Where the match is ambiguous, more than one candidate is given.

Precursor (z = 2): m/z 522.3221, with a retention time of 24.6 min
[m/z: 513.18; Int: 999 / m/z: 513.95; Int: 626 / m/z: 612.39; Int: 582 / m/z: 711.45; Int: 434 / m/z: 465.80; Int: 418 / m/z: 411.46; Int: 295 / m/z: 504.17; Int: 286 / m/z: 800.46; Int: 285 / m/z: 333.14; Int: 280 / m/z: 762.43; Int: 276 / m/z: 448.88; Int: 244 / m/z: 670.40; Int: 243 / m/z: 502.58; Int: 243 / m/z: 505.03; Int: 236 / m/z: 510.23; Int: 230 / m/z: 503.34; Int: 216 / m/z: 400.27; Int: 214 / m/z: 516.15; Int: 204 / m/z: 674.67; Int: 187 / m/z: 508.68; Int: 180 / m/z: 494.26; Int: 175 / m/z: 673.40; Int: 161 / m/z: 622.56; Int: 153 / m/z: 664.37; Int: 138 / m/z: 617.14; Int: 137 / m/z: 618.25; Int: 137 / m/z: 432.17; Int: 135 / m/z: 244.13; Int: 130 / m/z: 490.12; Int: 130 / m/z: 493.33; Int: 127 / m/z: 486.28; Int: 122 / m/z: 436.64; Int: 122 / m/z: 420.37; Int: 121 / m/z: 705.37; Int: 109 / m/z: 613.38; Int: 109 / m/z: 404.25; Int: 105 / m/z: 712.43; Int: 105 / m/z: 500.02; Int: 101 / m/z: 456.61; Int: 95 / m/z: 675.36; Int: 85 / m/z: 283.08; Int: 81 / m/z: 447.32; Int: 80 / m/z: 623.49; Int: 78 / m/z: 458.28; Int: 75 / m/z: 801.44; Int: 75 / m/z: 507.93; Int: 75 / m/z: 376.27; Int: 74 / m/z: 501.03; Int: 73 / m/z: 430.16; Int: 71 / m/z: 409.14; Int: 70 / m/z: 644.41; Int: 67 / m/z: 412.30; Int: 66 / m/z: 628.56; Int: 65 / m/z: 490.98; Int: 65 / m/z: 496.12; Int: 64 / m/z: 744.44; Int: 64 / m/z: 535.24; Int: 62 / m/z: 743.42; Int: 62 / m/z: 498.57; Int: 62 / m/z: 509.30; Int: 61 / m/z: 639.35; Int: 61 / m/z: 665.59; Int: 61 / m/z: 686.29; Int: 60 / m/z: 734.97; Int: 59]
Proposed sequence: FGQVVLRPK, high
Mods: none
Calculated monoisotopic mass: 1042.6287 Da
Precursor mass error: +0.9 ppm
Bonds covered: 6 of 8
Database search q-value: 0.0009
Neutral mass: 1042.630 Da
Specificity: one end was not made by the enzyme
Identified fragments: y2 = 244.13 | y3 = 400.27 | y5 = 612.39 | y6 = 711.45 | y7++ = 420.37 | y8++ = 448.88 | b3 = 333.14 | b4 = 432.17 | b6 = 644.41 | b7 = 800.46 | y5 iso1 = 613.38 | y6 iso1 = 712.43 | b7 iso1 = 801.44

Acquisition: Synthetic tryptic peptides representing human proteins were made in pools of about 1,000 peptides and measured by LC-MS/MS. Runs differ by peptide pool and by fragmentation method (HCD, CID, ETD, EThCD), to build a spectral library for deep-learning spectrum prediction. Experimental condition: run type: standard; material: synthetic tryptic peptide pool. The measurements used Orbitrap Fusion ETD as the mass spectrometer and CID for fragmentation. Fragment masses are of low resolution, good to about 0.5 m/z. No biological sample was used; the peptides were synthesised.